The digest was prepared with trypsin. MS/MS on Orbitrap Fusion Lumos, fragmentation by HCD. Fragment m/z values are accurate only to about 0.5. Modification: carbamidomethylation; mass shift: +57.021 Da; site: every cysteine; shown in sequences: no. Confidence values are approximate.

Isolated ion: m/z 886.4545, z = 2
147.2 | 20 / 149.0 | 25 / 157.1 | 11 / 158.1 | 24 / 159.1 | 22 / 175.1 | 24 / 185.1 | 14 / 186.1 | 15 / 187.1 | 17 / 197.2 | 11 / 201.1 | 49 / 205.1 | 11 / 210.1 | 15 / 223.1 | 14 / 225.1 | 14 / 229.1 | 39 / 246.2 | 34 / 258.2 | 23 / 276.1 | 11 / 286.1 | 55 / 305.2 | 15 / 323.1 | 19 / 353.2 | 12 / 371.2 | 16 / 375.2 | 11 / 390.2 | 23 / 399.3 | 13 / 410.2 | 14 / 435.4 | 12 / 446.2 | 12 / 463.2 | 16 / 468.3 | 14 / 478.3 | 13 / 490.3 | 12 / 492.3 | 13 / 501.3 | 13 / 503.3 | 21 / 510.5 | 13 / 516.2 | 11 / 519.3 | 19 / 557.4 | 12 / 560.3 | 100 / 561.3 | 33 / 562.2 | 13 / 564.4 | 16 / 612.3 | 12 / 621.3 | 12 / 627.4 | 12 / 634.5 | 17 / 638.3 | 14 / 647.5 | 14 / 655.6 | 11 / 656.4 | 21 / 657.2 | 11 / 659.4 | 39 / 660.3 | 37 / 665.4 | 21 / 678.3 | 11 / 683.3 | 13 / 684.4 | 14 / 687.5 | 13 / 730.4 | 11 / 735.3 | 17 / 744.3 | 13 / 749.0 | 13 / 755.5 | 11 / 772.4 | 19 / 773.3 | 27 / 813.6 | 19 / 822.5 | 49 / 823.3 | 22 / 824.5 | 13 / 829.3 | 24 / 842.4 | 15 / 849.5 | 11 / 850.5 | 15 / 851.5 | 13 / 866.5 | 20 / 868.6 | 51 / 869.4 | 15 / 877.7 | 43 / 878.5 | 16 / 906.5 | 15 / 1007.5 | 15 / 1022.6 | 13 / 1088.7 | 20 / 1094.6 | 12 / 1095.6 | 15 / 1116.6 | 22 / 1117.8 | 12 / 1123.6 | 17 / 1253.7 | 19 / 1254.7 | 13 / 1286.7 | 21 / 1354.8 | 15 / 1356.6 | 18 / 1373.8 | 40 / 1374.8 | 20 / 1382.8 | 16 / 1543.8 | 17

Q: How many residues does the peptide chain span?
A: Peptide length = 15 residues.

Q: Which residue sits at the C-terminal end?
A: Residue: lysine (K).

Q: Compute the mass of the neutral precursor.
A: Neutral mass = 2 × (m/z − 1.00728) = 1770.894 Da.

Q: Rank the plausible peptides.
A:
1) DLGLSYTRPLHENEK (99%)

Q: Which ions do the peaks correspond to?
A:
| m/z | ion |
|---|---|
| 147.2 | y(1) |
| 201.1 | a(2) |
| 229.1 | b(2) |
| 258.2 | a(3) or y(2)-H2O |
| 276.1 | y(2) |
| 286.1 | b(3) |
| 371.2 | a(4) |
| 390.2 | y(3) |
| 399.3 | b(4) |
| 468.3 | b(5)-H2O |
| 519.3 | y(4) |
| 621.3 | a(6) |
| 638.3 | y(5)-H2O |
| 656.4 | y(5) |
| 657.2 | y(5) iso1 |
| 687.5 | y(11)++ |
| 866.5 | y(7) |
| 877.7 | p-H2O++ |
| 906.5 | b(8) |
| 1022.6 | y(8) |
| 1116.6 | b(10) |
| 1117.8 | b(10) iso1 |
| 1123.6 | y(9) |
| 1253.7 | b(11) |
| 1254.7 | b(11) iso1 |
| 1286.7 | y(10) |
| 1354.8 | a(12) |
| 1373.8 | y(11) |
| 1374.8 | y(11) iso1 |
| 1382.8 | b(12) |
| 1543.8 | y(13) |

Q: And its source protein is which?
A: Uncharacterized protein (TB927.1.1200, Q4GZ99), residues 340 to 354.

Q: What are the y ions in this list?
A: y1, y2, y3, y4, y5, y7, y8, y9, y10, y11 and y13.

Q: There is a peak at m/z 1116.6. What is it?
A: The ion b(10) accounts for m/z 1116.6: the first 10 residues (DLGLSYTRPL), charge 1+.